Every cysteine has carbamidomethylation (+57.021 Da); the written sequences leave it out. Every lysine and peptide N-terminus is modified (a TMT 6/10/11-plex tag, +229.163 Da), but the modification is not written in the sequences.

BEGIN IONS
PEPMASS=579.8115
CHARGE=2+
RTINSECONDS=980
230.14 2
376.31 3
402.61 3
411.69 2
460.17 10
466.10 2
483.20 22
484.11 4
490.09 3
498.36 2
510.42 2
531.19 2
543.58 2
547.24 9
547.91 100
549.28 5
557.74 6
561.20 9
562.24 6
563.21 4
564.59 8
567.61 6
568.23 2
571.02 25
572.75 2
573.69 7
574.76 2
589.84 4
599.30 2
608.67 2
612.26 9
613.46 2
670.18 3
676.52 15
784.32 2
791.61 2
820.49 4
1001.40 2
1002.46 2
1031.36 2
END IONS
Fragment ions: y4 = 483.20, y5 +E = 612.26, b3 +GIM(ox) = 547.24, b4 +E = 676.52, y4-NH3 = 466.10, p-H2O++ = 571.02, y4 M+1 = 484.11
Matches:
1) GIM(ox)EPPNR - highly likely, 85%
2) another sequence or form - less likely, 15%
Modified residues: oxidation on M3
Formula: C46[13C]4H84N13[15N]O15S
Bond coverage: 2 of 7
Source protein: Capping protein inhibiting regulator of actin like (Cracdl, E9Q3M9)
Measured neutral mass: 1157.608 Da
Residues whose order the peaks leave open: G1-M3, P5-R8

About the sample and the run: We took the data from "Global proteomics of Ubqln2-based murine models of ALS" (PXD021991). Species in the dataset: Homo sapiens and Mus musculus. The proteins were cleaved with trypsin. MS/MS fragmentation: CID. MS2 resolution: low (0.5 m/z tolerance).